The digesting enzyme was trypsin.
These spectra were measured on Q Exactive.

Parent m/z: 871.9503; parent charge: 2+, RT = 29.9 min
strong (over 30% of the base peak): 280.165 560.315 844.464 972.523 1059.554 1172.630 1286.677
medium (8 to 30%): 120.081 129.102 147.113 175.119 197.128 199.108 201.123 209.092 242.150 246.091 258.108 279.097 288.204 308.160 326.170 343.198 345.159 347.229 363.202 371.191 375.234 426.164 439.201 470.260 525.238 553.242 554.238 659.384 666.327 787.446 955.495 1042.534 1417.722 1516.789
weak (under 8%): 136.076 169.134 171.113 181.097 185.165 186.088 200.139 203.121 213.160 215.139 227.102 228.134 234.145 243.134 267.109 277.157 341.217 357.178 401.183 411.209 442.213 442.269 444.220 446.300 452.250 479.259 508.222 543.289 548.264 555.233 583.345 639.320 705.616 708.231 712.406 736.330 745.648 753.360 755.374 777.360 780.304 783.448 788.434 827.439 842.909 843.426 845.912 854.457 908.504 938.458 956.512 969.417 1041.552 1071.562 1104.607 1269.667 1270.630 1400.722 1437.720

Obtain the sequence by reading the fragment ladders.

At charge 2+, a precursor m/z of 871.9503 gives a neutral mass of 1741.886 Da.

Start at 19.018 (water plus a proton) and follow the y series from the C-terminus:
y1 175.119: +156.101 = R
y2 288.204: +113.085 = L/I
y3 375.234: +87.030 = S
y5 560.315: +185.081 = a gap consistent with A + N, or G + Q
y6 659.384: +99.069 = V
y7 787.446: +128.062 = Q
y8 844.464: +57.018 = G
y9 972.523: +128.059 = Q
y10 1059.554: +87.031 = S
y11 1172.630: +113.076 = L/I
y12 1286.677: +114.047 = N
y13 1417.722: +131.045 = M
y14 1516.789: +99.067 = V
Gap between the last y ion and the whole peptide (MH+): 226.10 = a gap consistent with E + P

b series, reading in from the N-terminus, initial value a proton (1.007):
b2 227.102: +226.095 = a gap consistent with E + P
b3 326.170: +99.068 = V

Sequence with mass gaps: [226.095 Da]VMNLSQGQV[185.081 Da]SLR. L = Leu or Ile.

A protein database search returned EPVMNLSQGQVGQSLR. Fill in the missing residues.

226.095: EP, 226.095 by calculation
185.081: GQ, 185.080 by calculation
Total: 1741.878 Da calculated, 1741.886 Da from the precursor.

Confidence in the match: high
Fragment annotation: 169.134 [internal PV-CO], 175.119 [y1], 186.088 [internal QG], 197.128 [internal PV], 199.108 [a2], 200.139 [internal NL-CO], 201.123 [internal LS], 209.092 [b2-H2O], 227.102 [b2], 228.134 [internal NL], 246.091 [internal MN], 288.204 [y2], 308.160 [b3-H2O], 326.170 [b3], 345.159 [internal VMN], 375.234 [y3], 439.201 [b4-H2O], 442.213 [internal PVMN], 543.289 [y5-NH3], 553.242 [b5-H2O], 560.315 [y5], 659.384 [y6], 666.327 [b6-H2O], 753.360 [b7-H2O], 787.446 [y7], 827.439 [y8-NH3], 844.464 [y8], 955.495 [y9-NH3], 972.523 [y9], 1041.552 [y10-H2O], 1042.534 [y10-NH3], 1059.554 [y10], 1172.630 [y11], 1286.677 [y12], 1417.722 [y13], 1516.789 [y14]